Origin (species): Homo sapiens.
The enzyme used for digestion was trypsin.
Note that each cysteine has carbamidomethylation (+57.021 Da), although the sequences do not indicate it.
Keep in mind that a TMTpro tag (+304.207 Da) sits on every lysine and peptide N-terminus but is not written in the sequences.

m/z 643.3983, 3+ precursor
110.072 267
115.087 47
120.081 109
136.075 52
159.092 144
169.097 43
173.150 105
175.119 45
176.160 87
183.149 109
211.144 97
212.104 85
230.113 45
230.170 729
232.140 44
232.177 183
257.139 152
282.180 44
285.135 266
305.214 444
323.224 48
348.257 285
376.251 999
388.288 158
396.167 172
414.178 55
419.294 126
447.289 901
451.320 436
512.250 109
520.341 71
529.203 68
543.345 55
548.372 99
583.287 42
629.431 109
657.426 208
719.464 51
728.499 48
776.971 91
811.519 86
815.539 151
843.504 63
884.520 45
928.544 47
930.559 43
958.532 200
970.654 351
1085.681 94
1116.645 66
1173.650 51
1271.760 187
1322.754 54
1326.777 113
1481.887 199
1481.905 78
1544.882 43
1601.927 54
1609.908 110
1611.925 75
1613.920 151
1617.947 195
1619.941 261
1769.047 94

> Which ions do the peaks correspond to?
159.092 [Imm-W], 169.097 [int(AP)], 183.149 [int(PL-CO)], 211.144 [int(PL)], 282.180 [int(APL)], 305.214 [whole tag], 348.257 [a1], 376.251 [b1], 419.294 [a2], 447.289 [b2], 451.320 [y1], 512.250 [int(PLWD)], 520.341 [int(SK)], 543.345 [y4²⁺], 629.431 [a4], 657.426 [b4], 776.971 [y8²⁺], 843.504 [b5], 958.532 [b6], 970.654 [y3], 1085.681 [y4], 1271.760 [y5], 1481.905 [y7]

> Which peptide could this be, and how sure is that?
AAPLWDSKK
How sure: 0.99

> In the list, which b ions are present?
b1, b2, b4, b5 and b6.

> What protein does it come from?
5'-AMP-activated protein kinase subunit gamma-1 (PRKAG1, P54619), residues 71 to 79; it is shared, with other genes numbering 1.

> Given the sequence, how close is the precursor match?
Using the theoretical m/z of 643.3977, one obtains an error of +0.9 ppm.